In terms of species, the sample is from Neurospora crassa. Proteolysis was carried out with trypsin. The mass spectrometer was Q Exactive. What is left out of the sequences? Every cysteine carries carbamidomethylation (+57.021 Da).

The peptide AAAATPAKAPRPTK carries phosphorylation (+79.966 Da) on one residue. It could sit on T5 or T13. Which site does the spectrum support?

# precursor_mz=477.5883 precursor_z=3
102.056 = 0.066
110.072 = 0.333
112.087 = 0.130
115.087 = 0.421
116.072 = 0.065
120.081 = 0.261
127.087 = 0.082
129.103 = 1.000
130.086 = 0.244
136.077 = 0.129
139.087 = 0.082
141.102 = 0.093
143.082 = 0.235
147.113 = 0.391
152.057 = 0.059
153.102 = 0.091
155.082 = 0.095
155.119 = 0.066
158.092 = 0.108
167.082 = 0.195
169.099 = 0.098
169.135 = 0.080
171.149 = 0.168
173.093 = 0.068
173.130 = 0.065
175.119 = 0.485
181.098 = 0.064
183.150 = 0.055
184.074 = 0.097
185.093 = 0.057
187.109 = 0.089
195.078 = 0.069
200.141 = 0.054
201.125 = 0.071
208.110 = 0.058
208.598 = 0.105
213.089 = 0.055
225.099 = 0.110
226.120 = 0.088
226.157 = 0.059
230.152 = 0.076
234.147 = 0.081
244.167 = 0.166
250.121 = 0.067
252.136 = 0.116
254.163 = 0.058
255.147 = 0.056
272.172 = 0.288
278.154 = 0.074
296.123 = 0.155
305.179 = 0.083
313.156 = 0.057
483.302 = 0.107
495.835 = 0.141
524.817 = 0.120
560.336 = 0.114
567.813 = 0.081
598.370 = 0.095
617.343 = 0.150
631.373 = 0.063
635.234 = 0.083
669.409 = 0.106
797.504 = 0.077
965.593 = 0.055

y5 at 598.370, y6 at 669.409 and y7 at 797.504 can be explained by T5 but not by T13. The modified site is T5, giving AAAAT(+79.97)PAKAPRPTK.

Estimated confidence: 0.98
Assigned peaks: imm. R-NH3 = 112.09 | a2 = 115.09 | y2-NH3(2+) = 116.07 | y1-H2O = 129.10 | y1-NH3 = 130.09 | b2 = 143.08 | y1 = 147.11 | y2-H2O = 230.15 | y9(2+) = 483.30 | y10-H3PO4(2+) = 524.82 | y11-H3PO4(2+) = 560.34 | y5 = 598.37 | y13-H3PO4(2+) = 631.37 | y6 = 669.41 | y7 = 797.50 | y9 = 965.59